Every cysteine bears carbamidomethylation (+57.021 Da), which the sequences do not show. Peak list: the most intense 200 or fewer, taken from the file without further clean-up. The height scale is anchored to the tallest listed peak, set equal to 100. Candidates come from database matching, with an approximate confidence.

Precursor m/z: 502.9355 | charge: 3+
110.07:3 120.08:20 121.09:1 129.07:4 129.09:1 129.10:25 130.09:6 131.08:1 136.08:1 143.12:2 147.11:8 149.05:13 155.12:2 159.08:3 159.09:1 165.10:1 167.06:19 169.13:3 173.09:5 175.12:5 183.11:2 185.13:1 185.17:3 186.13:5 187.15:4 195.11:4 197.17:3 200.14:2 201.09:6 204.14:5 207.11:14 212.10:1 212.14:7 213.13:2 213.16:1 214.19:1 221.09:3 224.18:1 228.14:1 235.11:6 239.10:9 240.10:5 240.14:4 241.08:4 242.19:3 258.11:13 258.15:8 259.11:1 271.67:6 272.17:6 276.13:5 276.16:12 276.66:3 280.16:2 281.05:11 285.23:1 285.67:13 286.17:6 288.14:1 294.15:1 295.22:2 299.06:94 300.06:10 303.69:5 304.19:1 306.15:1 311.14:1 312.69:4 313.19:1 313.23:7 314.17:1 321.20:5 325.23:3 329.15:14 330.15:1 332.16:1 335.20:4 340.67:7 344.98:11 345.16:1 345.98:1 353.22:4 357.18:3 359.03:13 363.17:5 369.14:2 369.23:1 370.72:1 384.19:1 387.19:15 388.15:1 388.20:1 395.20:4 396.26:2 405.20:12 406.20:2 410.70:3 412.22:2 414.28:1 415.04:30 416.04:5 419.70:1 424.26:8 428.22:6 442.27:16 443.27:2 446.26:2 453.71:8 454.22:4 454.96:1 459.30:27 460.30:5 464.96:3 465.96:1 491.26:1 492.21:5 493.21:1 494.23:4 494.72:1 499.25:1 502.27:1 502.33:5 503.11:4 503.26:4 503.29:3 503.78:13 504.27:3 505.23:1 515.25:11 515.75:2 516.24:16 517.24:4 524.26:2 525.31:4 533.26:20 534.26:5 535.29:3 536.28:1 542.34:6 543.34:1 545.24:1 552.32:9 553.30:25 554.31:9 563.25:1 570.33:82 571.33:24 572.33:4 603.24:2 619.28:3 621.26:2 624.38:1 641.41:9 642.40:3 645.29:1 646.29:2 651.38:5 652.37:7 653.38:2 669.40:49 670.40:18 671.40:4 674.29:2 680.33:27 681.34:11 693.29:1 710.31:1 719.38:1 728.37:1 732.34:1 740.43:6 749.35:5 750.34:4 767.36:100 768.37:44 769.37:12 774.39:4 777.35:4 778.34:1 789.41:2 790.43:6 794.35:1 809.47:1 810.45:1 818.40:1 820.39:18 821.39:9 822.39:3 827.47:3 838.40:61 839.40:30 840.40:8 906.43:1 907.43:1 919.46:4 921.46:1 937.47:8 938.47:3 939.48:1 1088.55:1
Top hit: KIAEQVASFQEEK
Chance of being right: 99%
PTMs: none | Chemical formula: C66H107N17O23 | Calculated monoisotopic mass: 1505.7726 Da | Explained intensity: 66% | From protein: Catenin alpha-1 (CTNNA1, P35221) | Location: 683-695 | Species: Homo sapiens | Precursor neutral mass: 1505.785 Da | Order not fixed by the main ion series: K1-I2
Assignments:
mz,ion
120.08,imm F
121.09,imm F M+1
129.10,y1-H2O
130.09,y1-NH3
131.08,internal-AS-CO
147.11,y1
159.08,internal-AS
173.09,internal-AE-CO
185.13,internal-IA
200.14,internal-QV-CO
201.09,internal-AE
207.11,internal-SF-CO
213.13,b4-NH3^2
214.19,a2
224.18,b2-H2O
228.14,internal-QV
235.11,internal-SF
240.10,internal-EQ-H2O
242.19,b2
258.11,internal-EQ
258.15,y2-H2O
259.11,internal-EQ M+1
276.13,internal-FQ
276.16,y2
285.23,a3
285.67,b5^2
286.17,b5^2 M+1
288.14,internal-ASF-H2O
295.22,b3-H2O
306.15,internal-ASF
311.14,internal-AEQ-H2O
313.23,b3
314.17,internal-IAE
329.15,internal-AEQ
330.15,internal-AEQ M+1
332.16,y5-NH3^2
335.20,b6^2
340.67,y5^2
345.16,internal-SFQ-H2O
357.18,internal-EQV
363.17,internal-SFQ
370.72,b7^2
384.19,y6^2
387.19,y3-H2O
388.20,y3-H2O M+1
405.20,y3
406.20,y3 M+1
410.70,y7-H2O^2
419.70,y7^2
424.26,b4-H2O
428.22,internal-AEQV
442.27,b4
443.27,b4 M+1
492.21,internal-SFQE
493.21,internal-SFQE M+1
515.25,y4-H2O
516.24,y4-NH3
517.24,y4-NH3 M+1
524.26,y9-H2O^2
533.26,y4
534.26,y4 M+1
542.34,a5
543.34,a5 M+1
552.32,b5-H2O
553.30,b5-NH3
554.31,b5-NH3 M+1
570.33,b5
571.33,b5 M+1
572.33,b5 M+2
641.41,a6
651.38,b6-H2O
652.37,b6-NH3
653.38,b6-NH3 M+1
669.40,b6
670.40,b6 M+1
671.40,b6 M+2
680.33,y5
681.34,y5 M+1
740.43,b7
749.35,y6-H2O
750.34,y6-NH3
767.36,y6
768.37,y6 M+1
769.37,y6 M+2
810.45,b8-NH3
820.39,y7-H2O
821.39,y7-H2O M+1
822.39,y7-H2O M+2
827.47,b8
838.40,y7
839.40,y7 M+1
840.40,y7 M+2
919.46,y8-H2O
937.47,y8
938.47,y8 M+1
939.48,y8 M+2

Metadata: Organism of origin: Homo sapiens. These are HCD spectra.